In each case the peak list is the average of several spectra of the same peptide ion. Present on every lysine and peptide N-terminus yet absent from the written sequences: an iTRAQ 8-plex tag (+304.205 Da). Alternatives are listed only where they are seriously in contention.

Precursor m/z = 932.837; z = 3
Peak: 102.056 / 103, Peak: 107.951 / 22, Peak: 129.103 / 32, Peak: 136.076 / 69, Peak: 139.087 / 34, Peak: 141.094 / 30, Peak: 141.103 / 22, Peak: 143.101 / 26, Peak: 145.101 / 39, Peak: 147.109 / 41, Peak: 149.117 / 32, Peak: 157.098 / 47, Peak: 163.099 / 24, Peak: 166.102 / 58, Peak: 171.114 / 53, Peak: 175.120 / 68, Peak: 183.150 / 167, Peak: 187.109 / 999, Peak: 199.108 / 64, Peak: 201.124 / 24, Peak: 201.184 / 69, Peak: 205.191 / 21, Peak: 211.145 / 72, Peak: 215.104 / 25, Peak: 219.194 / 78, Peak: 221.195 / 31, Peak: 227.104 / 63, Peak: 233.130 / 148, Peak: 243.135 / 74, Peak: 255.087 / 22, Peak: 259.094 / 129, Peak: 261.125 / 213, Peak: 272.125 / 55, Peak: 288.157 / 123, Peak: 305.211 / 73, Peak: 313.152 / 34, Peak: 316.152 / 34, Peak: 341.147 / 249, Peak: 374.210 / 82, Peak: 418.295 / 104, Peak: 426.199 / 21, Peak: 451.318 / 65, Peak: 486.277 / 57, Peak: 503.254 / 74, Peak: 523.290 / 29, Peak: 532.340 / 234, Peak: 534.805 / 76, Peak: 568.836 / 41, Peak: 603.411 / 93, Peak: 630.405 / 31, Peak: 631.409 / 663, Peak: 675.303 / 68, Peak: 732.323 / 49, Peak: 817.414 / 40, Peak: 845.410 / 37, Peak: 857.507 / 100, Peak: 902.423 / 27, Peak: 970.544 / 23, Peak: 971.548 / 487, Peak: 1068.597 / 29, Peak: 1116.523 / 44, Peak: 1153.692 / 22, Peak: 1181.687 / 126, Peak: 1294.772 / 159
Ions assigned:
  187.109 y2+ +PA
  288.157 y3+ +T
  418.295 b1+ +L
  532.340 b2+ +N
  631.409 b3+ +V
  857.507 b5+ +PE
  971.548 b6+ +N
  1068.597 b7+ +P
  1181.687 b8+ +I
  1294.772 b9+ +I
  603.411 a3+
  1153.692 a8+
  129.103 internal GV-CO
  157.098 internal GV
  171.114 internal GI
  183.150 internal PI-CO
  199.108 internal TP
  201.124 internal VT
  211.145 internal PI
  215.104 internal VD
  227.104 internal PE
  233.130 internal PY-CO
  243.135 internal IE
  261.125 internal PY
  272.125 internal GVD
  316.152 internal DVT
  341.147 internal PEN
  374.210 internal IPY
  503.254 internal PYIE
  675.303 internal PYIEGD
  102.056 immonium E
  136.076 immonium Y
  305.211 tag ion
Interpretation: LNVPENPIIPYIEGDGIGVDVTPA, probability 90%
Modifications: only the fixed ones; Chemical formula: C120[13C]7H202N29[15N]O40; Monoisotopic mass: 2795.4900 Da; Cleavages seen: 10 of 23; Protein match: Isocitrate dehydrogenase [NADP] (icd, P08200); Protein positions: 21-44; Organism: Escherichia coli; Order not fixed by the main ion series: P4-E5, P10-V21, P23-A24

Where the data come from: Sample species: Escherichia coli. Fragmentation used: HCD.